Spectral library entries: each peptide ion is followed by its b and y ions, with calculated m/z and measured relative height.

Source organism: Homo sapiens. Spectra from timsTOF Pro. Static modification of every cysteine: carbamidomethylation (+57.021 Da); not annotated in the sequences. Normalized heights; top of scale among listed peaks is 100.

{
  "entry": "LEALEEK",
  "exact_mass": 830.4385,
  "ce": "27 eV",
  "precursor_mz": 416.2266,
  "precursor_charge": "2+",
  "mz_array": [243.134, 276.155, 314.171, 405.198, 518.282, 589.319, 718.362],
  "intensity_array": [43, 31, 53, 48, 36, 100, 78],
  "assignment": ["b2", "y2", "b3", "y3", "y4", "y5", "y6"]
}

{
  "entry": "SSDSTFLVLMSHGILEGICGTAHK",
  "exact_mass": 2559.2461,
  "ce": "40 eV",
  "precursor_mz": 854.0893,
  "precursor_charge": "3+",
  "mz_array": [284.172, 337.158, 377.130, 513.278, 625.246, 628.327, 673.309, 738.330, 738.364, 740.372, 843.414, 862.435, 911.969, 950.483, 968.511, 972.457, 1042.045, 1081.523, 1085.541, 1092.569, 1136.085, 1207.578, 1255.646],
  "intensity_array": [80, 78, 84, 50, 36, 99, 16, 38, 6, 74, 56, 82, 72, 25, 84, 35, 100, 7, 60, 55, 78, 52, 51],
  "assignment": ["y2", "y6^2", "b4", "y5", "b6", "y12^2", "y6", "b7", "b14^2", "y14^2", "y8", "y16^2", "y17^2", "b9", "y18^2", "y9", "y19^2", "b10", "y10", "y20^2", "y21^2", "b23^2", "y12"]
}

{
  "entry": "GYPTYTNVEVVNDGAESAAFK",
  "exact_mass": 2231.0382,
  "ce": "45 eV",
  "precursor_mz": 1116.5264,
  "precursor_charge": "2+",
  "mz_array": [318.145, 436.255, 523.287, 582.256, 683.304, 780.389, 797.346, 896.415, 1009.458, 1025.457, 1108.527, 1207.595, 1336.638, 1337.637, 1435.706],
  "intensity_array": [19, 27, 35, 31, 100, 33, 34, 34, 11, 22, 31, 39, 20, 20, 39],
  "assignment": ["b3", "y4", "y5", "b5", "b6", "y8", "b7", "b8", "y10", "b9", "y11", "y12", "y13", "b12", "y14"]
}

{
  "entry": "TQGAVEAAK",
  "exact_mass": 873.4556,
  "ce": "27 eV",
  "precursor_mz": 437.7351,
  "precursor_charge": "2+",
  "mz_array": [287.135, 289.187, 418.230, 517.298, 586.283, 588.335, 645.357, 773.415],
  "intensity_array": [41, 31, 27, 13, 26, 36, 100, 16],
  "assignment": ["b3", "y3", "y4", "y5", "b6", "y6", "y7", "y8"]
}

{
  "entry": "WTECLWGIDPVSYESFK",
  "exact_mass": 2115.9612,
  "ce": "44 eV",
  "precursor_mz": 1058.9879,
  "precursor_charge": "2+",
  "mz_array": [510.256, 577.208, 673.319, 690.292, 760.351, 859.420, 876.371, 956.472, 1046.476, 1071.499, 1161.503, 1184.583, 1241.605, 1427.684],
  "intensity_array": [50, 40, 70, 56, 50, 62, 86, 100, 90, 33, 37, 93, 22, 38],
  "assignment": ["y4", "b4", "y5", "b5", "y6", "y7", "b6", "y8", "b8", "y9", "b9", "y10", "y11", "y12"]
}

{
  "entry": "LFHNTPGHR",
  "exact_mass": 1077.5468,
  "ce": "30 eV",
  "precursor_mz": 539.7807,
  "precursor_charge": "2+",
  "mz_array": [398.219, 466.252, 567.300, 613.309, 681.343, 818.402, 904.442, 965.470],
  "intensity_array": [41, 100, 62, 22, 31, 24, 20, 15],
  "assignment": ["b3", "y4", "y5", "b5", "y6", "y7", "b8", "y8"]
}

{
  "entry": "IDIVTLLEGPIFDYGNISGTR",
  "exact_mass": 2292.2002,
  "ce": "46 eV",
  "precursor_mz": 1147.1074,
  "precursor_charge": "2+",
  "mz_array": [333.188, 342.202, 441.271, 542.318, 647.347, 655.403, 704.369, 768.487, 867.432, 897.529, 954.551, 982.459, 1129.527, 1164.688, 1339.664, 1396.686, 1525.728, 1638.812],
  "intensity_array": [92, 85, 59, 92, 56, 41, 56, 68, 89, 100, 36, 85, 83, 37, 8, 41, 51, 35],
  "assignment": ["y3", "b3", "b4", "b5", "y6", "b6", "y7", "b7", "y8", "b8", "b9", "y9", "y10", "b11", "y12", "y13", "y14", "y15"]
}

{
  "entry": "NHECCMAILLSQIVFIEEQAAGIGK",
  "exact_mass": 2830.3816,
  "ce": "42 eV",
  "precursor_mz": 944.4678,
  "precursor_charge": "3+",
  "mz_array": [374.240, 445.277, 508.691, 565.233, 621.775, 644.373, 665.291, 729.320, 773.415, 785.862, 832.253, 902.458, 903.291, 908.514, 908.931, 1015.542, 1016.375, 1129.459, 1162.610, 1242.543, 1261.679, 1374.763],
  "intensity_array": [100, 63, 89, 52, 85, 32, 66, 58, 37, 94, 82, 50, 60, 48, 32, 73, 39, 34, 45, 42, 25, 45],
  "assignment": ["y4", "y5", "b8^2", "b9^2", "b10^2", "y7", "b11^2", "b12^2", "y8", "b13^2", "b6", "y9", "b7", "y17^2", "b15^2", "y10", "b8", "b9", "y11", "b10", "y12", "y13"]
}

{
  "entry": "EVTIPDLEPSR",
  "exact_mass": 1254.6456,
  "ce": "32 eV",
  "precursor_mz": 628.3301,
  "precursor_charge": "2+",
  "mz_array": [229.118, 330.166, 601.330, 813.410, 926.494, 1027.542],
  "intensity_array": [78, 63, 50, 100, 50, 25],
  "assignment": ["b2", "b3", "y5", "y7", "y8", "y9"]
}

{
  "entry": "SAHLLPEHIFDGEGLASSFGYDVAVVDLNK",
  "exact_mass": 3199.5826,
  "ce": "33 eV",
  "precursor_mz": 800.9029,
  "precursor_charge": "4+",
  "mz_array": [374.240, 522.303, 588.335, 670.348, 687.404, 752.365, 758.441, 857.509, 887.942, 931.458, 972.536, 1033.503, 1135.599, 1172.548, 1192.621, 1317.659],
  "intensity_array": [38, 55, 72, 72, 59, 94, 47, 28, 79, 100, 29, 74, 6, 74, 96, 30],
  "assignment": ["y3", "b5", "y5", "y12^2", "y6", "b14^2", "y7", "y8", "b17^2", "b18^2", "y9", "b20^2", "y10", "b22^2", "y11", "b12"]
}